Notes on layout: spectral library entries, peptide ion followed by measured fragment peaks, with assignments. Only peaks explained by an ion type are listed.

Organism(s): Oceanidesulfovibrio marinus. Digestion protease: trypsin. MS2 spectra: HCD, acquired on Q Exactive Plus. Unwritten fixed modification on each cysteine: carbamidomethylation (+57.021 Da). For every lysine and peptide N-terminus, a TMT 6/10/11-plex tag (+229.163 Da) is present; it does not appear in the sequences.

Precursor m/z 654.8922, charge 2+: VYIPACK
- 136.076 = 115 (Imm-Y)
- 230.170 = 999 (whole tag)
- 301.243 = 115 (a1)
- 329.238 = 204 (b1)
- 376.274 = 395 (y1)
- 464.308 = 113 (a2)
- 492.300 = 793 (b2)
- 605.384 = 776 (b3)
- 702.434 = 568 (b4)
- 704.388 = 444 (y4)
Match probability: 95%

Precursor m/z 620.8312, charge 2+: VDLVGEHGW
- 110.072 = 999 (Imm-H)
- 230.170 = 694 (whole tag)
- 399.177 = 155 (y3)
- 444.265 = 124 (b2)
- 490.274 = 323 (b7 2+)
- 518.784 = 225 (b8 2+)
- 656.419 = 92 (b4)
- 713.434 = 132 (b5)
- 842.482 = 368 (b6)
Match probability: 99%

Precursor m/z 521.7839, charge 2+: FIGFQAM
- 101.071 = 188 (Imm-Q)
- 104.053 = 85 (Imm-M)
- 120.081 = 999 (Imm-F)
- 150.058 = 469 (y1)
- 221.095 = 220 (y2)
- 230.170 = 132 (whole tag)
- 377.238 = 120 (b1)
- 490.322 = 88 (b2)
- 547.343 = 646 (b3)
- 666.417 = 98 (a4)
- 694.412 = 310 (b4)
- 822.470 = 175 (b5)
Match probability: 99%

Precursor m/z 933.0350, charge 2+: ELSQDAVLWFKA
- 230.170 = 712 (whole tag)
- 359.212 = 493 (b1)
- 447.312 = 558 (y2)
- 472.296 = 292 (b2)
- 559.328 = 143 (b3)
- 594.381 = 550 (y3)
- 687.387 = 144 (b4)
- 780.460 = 423 (y4)
- 802.414 = 999 (b5)
- 873.451 = 374 (b6)
- 893.544 = 333 (y5)
- 924.031 = 139 (prec-H2O 2+)
- 924.525 = 218 (prec-NH3 2+)
- 972.519 = 497 (b7)
- 1063.650 = 251 (y7)
- 1085.601 = 486 (b8)
- 1271.682 = 142 (b9)
Match probability: 99%